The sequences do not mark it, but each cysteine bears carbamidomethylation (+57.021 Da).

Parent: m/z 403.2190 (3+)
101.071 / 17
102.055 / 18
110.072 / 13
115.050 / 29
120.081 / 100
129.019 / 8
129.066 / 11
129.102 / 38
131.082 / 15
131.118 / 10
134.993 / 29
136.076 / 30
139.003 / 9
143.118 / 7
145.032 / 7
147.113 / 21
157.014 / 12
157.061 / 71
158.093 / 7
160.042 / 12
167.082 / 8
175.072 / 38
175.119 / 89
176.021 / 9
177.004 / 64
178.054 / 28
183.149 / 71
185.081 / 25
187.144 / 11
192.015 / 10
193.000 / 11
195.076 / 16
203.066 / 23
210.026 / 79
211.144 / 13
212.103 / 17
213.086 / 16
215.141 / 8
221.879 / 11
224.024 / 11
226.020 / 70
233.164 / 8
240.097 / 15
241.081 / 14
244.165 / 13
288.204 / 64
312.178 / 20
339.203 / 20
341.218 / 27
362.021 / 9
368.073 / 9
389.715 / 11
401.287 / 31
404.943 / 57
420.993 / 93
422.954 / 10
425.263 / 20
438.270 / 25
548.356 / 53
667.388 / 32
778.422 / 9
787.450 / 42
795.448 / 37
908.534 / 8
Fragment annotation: 175.119 = y1 +R, 312.178 = y2 +H, 425.263 = y3 +I, 667.388 = y5 +LE, 795.448 = y6 +Q, 908.534 = y7 +I, 203.066 = b2 +SD, 158.093 = y1-NH3, 778.422 = y6-NH3, 389.715 = y6-NH3 2+, 175.072 = a2, 101.071 = immonium Q, 102.055 = immonium E, 110.072 = immonium H
Top hit: SDPIQLEIHR 0.99
PTMs: none | Cleavages seen: 7 of 9 | Residues the ladder does not order: S1-D2, L6-E7

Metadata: Proteolysis was carried out with trypsin. These spectra were measured on Orbitrap Fusion. Multiply charged fragments may be listed at their singly charged m/z, since the data were charge-deconvoluted.